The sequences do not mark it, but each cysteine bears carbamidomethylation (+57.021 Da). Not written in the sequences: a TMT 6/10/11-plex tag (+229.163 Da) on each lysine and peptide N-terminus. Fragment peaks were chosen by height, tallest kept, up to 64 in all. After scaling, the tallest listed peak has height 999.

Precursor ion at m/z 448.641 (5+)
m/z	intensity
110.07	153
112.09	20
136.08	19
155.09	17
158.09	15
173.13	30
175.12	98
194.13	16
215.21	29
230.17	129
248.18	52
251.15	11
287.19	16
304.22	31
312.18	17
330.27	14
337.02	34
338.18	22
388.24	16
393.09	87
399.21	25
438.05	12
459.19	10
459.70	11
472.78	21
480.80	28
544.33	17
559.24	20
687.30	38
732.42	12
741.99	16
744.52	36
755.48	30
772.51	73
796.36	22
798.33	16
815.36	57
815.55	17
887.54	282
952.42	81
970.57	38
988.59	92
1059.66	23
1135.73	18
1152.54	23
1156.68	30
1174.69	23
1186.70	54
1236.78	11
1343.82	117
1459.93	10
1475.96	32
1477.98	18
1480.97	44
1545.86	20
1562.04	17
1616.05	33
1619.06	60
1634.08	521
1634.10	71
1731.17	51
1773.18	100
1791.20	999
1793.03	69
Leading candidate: GQKDTVSLHQQCSHR (firm)
Calculated mass: 2238.1693 Da
Intensity explained: 33%
Backbone bonds with an ion: 13 of 14
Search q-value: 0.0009
Protein match: Ankyrin repeat and KH domain-containing protein 1 (ANKHD1, Q8IWZ3)
Observed mass: 2238.169 Da
Order not fixed by the main ion series: Q2-K3
Annotation:
110.07	153	imm H
112.09	20	imm R-NH3
136.08	19	unassigned
155.09	17	unassigned
158.09	15	y(1)-NH3
173.13	30	unassigned
175.12	98	y(1)
194.13	16	unassigned
215.21	29	unassigned
230.17	129	whole tag
248.18	52	unassigned
251.15	11	unassigned
287.19	16	b(1)
304.22	31	unassigned
312.18	17	y(2)
330.27	14	unassigned
337.02	34	unassigned
338.18	22	int(SLH)
388.24	16	unassigned
393.09	87	unassigned
399.21	25	y(3)
438.05	12	unassigned
459.19	10	unassigned
459.70	11	unassigned
472.78	21	unassigned
480.80	28	unassigned
544.33	17	b(6)++
559.24	20	y(4)
687.30	38	y(5)
732.42	12	unassigned
741.99	16	unassigned
744.52	36	a(3)
755.48	30	b(3)-NH3
772.51	73	b(3)
796.36	22	unassigned
798.33	16	y(6)-NH3
815.36	57	y(6)
815.55	17	unassigned
887.54	282	b(4)
952.42	81	y(7)
970.57	38	b(5)-H2O
988.59	92	b(5)
1059.66	23	unassigned
1135.73	18	unassigned
1152.54	23	y(9)
1156.68	30	b(7)-H2O
1174.69	23	b(7)
1186.70	54	unassigned
1236.78	11	unassigned
1343.82	117	unassigned
1459.93	10	unassigned
1475.96	32	unassigned
1477.98	18	unassigned
1480.97	44	unassigned
1545.86	20	unassigned
1562.04	17	unassigned
1616.05	33	unassigned
1619.06	60	unassigned
1634.08	521	unassigned
1634.10	71	unassigned
1731.17	51	unassigned
1773.18	100	unassigned
1791.20	999	unassigned
1793.03	69	unassigned

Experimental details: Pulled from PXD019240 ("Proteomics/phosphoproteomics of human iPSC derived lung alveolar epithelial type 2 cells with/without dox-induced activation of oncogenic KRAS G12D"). Species of origin: Homo sapiens. Conditions of this sample: strain: iPSC line with NKX2-1 GFP and SFTPC tdTomato reporters; material: iPSC-derived alveolar epithelial type 2 cells; genotype: doxycycline-inducible KRAS G12D in AAVS1; extract: whole proteome; tmt mix: doxycycline vs vehicle. The protease used was trypsin. Note that the instrument was Q Exactive HF-X. Charge deconvolution was applied to those fragments whose charge was readable.